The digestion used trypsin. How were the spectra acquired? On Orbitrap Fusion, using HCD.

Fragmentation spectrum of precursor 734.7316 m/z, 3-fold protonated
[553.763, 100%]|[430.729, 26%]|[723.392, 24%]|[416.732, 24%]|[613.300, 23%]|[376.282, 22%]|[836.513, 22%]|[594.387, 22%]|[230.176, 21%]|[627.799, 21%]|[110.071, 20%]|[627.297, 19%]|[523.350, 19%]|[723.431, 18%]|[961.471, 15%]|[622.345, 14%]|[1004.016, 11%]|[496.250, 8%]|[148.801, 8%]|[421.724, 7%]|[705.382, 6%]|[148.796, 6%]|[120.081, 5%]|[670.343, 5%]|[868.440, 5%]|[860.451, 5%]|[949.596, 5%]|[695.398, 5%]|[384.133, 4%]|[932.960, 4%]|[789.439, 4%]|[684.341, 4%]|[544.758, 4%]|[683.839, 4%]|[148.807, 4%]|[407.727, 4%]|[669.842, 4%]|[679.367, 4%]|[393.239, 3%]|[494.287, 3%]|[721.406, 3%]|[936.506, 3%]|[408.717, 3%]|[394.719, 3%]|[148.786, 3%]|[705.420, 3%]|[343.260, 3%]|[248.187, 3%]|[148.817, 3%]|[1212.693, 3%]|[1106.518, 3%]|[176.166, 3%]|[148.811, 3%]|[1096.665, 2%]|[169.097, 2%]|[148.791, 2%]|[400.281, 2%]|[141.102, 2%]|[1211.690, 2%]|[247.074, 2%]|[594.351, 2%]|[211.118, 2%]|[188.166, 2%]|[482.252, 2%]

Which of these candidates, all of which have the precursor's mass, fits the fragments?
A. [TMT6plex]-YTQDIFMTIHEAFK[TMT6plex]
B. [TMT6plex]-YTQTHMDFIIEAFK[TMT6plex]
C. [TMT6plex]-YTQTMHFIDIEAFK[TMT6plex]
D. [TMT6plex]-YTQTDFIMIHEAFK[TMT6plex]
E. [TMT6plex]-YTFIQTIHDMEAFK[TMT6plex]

Result: B, [TMT6plex]-YTQTHMDFIIEAFK[TMT6plex]. Per candidate, the matched b and y ions number 7 for A, 19 for B, 12 for C, 8 for D and 6 for E.

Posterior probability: 0.99
Ions assigned:
imm(H): 110.071
imm(F): 120.081
internal MD: 247.074
y1: 376.282
internal HMD: 384.133
b1: 393.239
b5-H2O++: 421.724
b5++: 430.729
b2: 494.287
b6++: 496.250
y2: 523.350
b7-H2O++: 544.758
b7++: 553.763
a3: 594.351
y3: 594.387
b3: 622.345
b8++: 627.297
b8++ M+1: 627.799
b9++: 683.839
b9++ M+1: 684.341
a4: 695.398
b4-H2O: 705.382
y4-H2O: 705.420
b4: 723.392
y4: 723.431
y5: 836.513
b5: 860.451
y6: 949.596
y7: 1096.665
b7: 1106.518
y8: 1211.690
y8 M+1: 1212.693